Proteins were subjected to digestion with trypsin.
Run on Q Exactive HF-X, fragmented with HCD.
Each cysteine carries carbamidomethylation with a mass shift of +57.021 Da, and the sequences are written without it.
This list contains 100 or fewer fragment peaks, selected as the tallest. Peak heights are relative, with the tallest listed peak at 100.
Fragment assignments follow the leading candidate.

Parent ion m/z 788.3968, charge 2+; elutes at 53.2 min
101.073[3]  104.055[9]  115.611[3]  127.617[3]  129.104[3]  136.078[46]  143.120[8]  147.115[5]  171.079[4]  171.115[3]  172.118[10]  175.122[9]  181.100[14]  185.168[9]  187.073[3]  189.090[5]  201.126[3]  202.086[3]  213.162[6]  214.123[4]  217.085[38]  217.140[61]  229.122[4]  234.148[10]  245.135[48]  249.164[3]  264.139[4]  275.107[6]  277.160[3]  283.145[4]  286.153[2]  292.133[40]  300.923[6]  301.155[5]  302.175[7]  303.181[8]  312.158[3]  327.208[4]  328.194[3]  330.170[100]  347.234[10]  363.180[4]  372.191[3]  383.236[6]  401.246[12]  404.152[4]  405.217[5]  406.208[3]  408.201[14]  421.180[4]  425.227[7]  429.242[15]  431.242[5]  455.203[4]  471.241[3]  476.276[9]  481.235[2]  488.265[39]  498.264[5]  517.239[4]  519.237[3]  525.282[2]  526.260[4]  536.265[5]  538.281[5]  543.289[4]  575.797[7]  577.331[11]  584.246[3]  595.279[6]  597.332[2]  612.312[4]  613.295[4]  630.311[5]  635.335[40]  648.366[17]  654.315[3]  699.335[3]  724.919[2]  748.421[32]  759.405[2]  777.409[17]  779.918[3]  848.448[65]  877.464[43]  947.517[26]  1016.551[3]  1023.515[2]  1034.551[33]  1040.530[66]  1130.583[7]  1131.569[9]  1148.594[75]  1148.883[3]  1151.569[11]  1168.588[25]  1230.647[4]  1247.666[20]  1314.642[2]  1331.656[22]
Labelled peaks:
y1 +R	175.122
y2 +Q	303.181
y3 +Q	431.242
y4 +G	488.265
y5 +F	635.335
y6 +L	748.421
y7 +E	877.464
y8 +Y	1040.530
y9 +Q	1168.588
y10 +Y	1331.656
b2 +ML	245.135
b3 +Y	408.201
b4 +Q	536.265
y2-NH3	286.153
y4-NH3	471.241
y9-NH3	1151.569
y9-H2O++	575.797
b4-NH3	519.237
a2	217.140
internal-LYQ	405.217
internal-QYE	421.180
internal-YQYE	584.246
immonium Q	101.073
immonium M	104.055
immonium Y	136.078
Sequence: MLYQYELFGQQR
Match probability: 99%
Close rivals: nothing close
Modified residues: none
Bond coverage: 10 of 11
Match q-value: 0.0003
Likely interfering peptide: TDLVNSVAEATELSK (2+), giving y1 147.115, b2 217.085, y2 234.148, b3 330.170, y3 347.234, b4 429.242, y4 476.276, y5 577.331, y6 648.366, y7 777.409, y8 848.448, y9 947.517, y10 1034.551, y11 1148.594, y12 1247.666